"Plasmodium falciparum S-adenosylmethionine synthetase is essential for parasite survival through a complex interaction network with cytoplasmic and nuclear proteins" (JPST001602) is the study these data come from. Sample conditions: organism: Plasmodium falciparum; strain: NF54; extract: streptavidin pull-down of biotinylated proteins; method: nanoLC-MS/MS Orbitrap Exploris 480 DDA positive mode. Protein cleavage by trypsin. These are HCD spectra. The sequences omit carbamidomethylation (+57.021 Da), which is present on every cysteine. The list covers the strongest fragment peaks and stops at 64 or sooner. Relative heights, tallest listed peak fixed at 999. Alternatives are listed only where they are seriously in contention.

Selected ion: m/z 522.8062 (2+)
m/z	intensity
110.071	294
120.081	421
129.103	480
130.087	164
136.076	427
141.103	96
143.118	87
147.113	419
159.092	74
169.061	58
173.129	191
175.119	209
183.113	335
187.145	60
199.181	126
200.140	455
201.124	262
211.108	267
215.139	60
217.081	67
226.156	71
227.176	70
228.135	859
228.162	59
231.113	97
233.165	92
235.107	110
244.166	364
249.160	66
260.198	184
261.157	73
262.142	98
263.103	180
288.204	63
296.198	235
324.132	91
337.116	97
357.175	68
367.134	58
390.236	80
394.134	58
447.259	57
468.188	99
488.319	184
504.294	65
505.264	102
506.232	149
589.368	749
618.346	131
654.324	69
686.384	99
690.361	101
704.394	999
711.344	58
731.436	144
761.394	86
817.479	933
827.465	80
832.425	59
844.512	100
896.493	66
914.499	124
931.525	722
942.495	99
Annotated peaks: 175.119 y(1) +R | 288.204 y(2) +L | 488.319 y(4) +SI | 589.368 y(5) +T | 704.394 y(6) +D | 817.479 y(7) +I | 931.525 y(8) +N | 228.135 b(2) +IN | 686.384 y(6)-H2O | 914.499 y(8)-NH3 | 211.108 b(2)-NH3 | 200.140 a(2) | 173.129 int SI-CO | 183.113 int SI-H2O | 199.181 int IL-CO | 201.124 int SI | 217.081 int DT | 227.176 int IL
Candidate: INIDTSILR [0.99]
PTMs: none
Molecular formula: C45H81N13O15
Calculated monoisotopic mass: 1043.5975 Da
Intensity explained: 52%
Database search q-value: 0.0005
Measured neutral mass: 1043.598 Da